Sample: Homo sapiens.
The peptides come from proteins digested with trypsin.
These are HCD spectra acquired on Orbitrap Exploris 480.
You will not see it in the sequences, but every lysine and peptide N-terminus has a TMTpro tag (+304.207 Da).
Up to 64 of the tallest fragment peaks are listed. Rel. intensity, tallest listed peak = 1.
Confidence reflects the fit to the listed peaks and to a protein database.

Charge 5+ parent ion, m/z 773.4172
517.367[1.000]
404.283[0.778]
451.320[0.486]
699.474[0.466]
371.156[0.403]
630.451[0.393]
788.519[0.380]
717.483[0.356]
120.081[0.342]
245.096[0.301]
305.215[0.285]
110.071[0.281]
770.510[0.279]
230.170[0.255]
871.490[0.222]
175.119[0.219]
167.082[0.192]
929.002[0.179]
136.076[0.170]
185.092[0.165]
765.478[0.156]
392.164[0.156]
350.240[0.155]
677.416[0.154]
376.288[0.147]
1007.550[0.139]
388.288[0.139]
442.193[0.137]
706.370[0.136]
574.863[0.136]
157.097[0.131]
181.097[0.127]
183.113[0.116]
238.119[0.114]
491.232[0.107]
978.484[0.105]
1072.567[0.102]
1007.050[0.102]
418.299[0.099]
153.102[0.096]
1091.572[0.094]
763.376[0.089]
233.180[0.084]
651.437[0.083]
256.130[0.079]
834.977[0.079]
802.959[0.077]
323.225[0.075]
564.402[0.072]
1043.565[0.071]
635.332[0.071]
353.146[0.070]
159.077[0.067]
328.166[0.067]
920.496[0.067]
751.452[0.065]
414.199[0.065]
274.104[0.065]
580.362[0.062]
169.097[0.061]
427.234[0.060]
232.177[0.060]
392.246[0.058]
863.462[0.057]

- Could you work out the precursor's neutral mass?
  Subtract 1.00728 from the m/z and multiply the result by 5: 3862.050 Da.

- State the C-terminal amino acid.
  Lysine, K.

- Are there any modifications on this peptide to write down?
  Yes, it has oxidation on M12 and deamidation on N18.

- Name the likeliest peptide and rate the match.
  #1 VIISAPSADAPM(+15.99)FVMGVN(+0.98)HEKYDNSLK 85%
#2 VIISAPSADAPMFVM(+15.99)GVN(+0.98)HEKYDNSLK 10%
The site of the modification is ambiguous.

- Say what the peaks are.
  110.071 -> imm. H, 120.081 -> imm. F, 136.076 -> imm. Y, 157.097 -> internal GV, 159.077 -> internal SA, 167.082 -> internal PS-H2O, 169.097 -> internal AP, 185.092 -> internal PS, 238.119 -> internal SAP-H2O, 245.096 -> internal PM(+15.99), 256.130 -> internal SAP, 274.104 -> internal SAD, 305.215 -> intact tag, 371.156 -> internal PSAD, 376.288 -> a1, 392.164 -> internal PM(+15.99)F, 404.283 -> b1, 442.193 -> internal PSADA, 451.320 -> y1, 491.232 -> internal PM(+15.99)FV, 517.367 -> b2, 564.402 -> y2, 630.451 -> b3, 651.437 -> y3, 699.474 -> b4-H2O, 717.483 -> b4, 765.478 -> y4, 770.510 -> b5-H2O, 788.519 -> b5, 802.959 -> y8²⁺, 871.490 -> y9²⁺, 920.496 -> y10-NH3²⁺, 929.002 -> y10²⁺, 1007.050 -> y12²⁺, 1007.550 -> y12²⁺ 13C, 1043.565 -> y6, 1072.567 -> y13²⁺

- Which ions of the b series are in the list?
  b1, b2, b3, b4 and b5.

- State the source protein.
  Glyceraldehyde-3-phosphate dehydrogenase (GAPDH, P04406), residues 119 to 145.